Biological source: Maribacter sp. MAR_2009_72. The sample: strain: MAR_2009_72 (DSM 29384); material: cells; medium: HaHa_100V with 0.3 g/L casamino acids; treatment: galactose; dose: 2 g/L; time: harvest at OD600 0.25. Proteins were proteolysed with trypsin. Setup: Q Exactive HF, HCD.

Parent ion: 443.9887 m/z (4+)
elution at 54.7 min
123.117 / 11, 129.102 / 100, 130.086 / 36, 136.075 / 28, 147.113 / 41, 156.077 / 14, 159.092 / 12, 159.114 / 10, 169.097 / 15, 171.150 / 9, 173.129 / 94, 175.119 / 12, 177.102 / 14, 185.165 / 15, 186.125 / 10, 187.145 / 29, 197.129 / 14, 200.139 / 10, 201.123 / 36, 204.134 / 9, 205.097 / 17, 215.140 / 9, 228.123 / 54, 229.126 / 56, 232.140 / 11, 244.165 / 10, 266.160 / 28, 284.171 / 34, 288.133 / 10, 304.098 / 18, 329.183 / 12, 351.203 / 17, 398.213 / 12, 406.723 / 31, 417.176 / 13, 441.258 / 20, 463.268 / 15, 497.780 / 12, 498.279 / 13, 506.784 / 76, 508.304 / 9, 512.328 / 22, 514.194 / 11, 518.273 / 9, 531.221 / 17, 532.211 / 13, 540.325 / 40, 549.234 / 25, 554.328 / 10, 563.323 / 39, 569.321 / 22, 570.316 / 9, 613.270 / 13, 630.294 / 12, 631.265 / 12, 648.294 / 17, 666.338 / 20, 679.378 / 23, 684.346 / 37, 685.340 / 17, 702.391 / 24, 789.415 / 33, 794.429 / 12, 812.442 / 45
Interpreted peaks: 129.102 = y1-H2O, 173.129 = internal IS-CO, 506.784 = y8^2+, 812.442 = y6, 147.113 = y1, 563.323 = y9^2+, 684.346 = y5, 130.086 = y1-NH3, 201.123 = internal IS, 284.171 = y2, 406.723 = y6^2+, 266.160 = y2-H2O, 549.234 = b5, 569.321 = y4, 666.338 = y5-H2O, 531.221 = b5-H2O, 205.097 = b2, 648.294 = b6, 463.268 = y7^2+, 177.102 = a2, 417.176 = b4-H2O, 532.211 = b5-NH3, 498.279 = y8-H2O^2+ isotope, 398.213 = y6-NH3^2+, 631.265 = b6-NH3, 159.092 = imm. W, 497.780 = y8-H2O^2+, 794.429 = y6-H2O, 630.294 = b6-H2O, 554.328 = y9-H2O^2+, 288.133 = b3-H2O
Best match: FGTENVISIKDWVHK [confident, 99%]
Elemental formula: C82H125N21O23; Monoisotopic mass: 1771.9257 Da; Explained intensity: 59%; Bonds covered: 10 of 14; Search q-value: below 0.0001; Order not shown by the fragments: F1-G2, T3-N5, W12-V13
Probably mixed in: GRLNVLTNIFGK, 3+, precursor 444.60. Ions: 204.134 = y2, 351.203 = y3, 441.258 = b4, 540.325 = b5, 679.378 = y6